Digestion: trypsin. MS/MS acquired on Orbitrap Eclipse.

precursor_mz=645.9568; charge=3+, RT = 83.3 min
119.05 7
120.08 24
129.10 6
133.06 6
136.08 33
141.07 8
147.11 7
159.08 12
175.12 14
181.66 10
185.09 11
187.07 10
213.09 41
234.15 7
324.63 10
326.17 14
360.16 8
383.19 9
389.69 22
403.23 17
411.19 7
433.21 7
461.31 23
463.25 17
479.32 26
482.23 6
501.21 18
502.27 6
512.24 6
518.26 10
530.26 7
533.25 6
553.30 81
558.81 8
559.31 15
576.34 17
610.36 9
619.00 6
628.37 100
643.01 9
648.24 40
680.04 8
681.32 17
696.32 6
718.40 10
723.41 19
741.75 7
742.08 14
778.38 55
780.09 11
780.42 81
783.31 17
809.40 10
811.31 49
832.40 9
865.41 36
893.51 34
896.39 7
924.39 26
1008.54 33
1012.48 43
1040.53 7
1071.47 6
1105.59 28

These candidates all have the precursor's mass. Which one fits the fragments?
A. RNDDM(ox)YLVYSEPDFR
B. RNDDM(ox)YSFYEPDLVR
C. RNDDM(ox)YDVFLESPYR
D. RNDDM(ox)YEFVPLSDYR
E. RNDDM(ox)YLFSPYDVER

RNDDM(ox)YLFSPYDVER (E). Matched b and y ions per candidate: 7 for A, 5 for B, 5 for C, 5 for D and 15 for E.

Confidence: 99%
Peak labels:
m/z 120.08: imm F
m/z 136.08: imm Y
m/z 175.12: y1
m/z 324.63: b5²⁺
m/z 389.69: y6²⁺
m/z 403.23: y3
m/z 433.21: y7²⁺
m/z 501.21: b4
m/z 518.26: y4
m/z 648.24: b5
m/z 681.32: y5
m/z 778.38: y6
m/z 783.31: a6
m/z 811.31: b6
m/z 865.41: y7
m/z 896.39: a7
m/z 924.39: b7
m/z 1012.48: y8
m/z 1071.47: b8
Likely co-fragmented peptide: GEPDLGFISAASK, 2+, precursor 646.33. Ions: y1 147.11, b2 187.07, y2 234.15, y5 463.25, y6 576.34, y7 723.41, y8 780.42, y9 893.51, y10 1008.54, y11 1105.59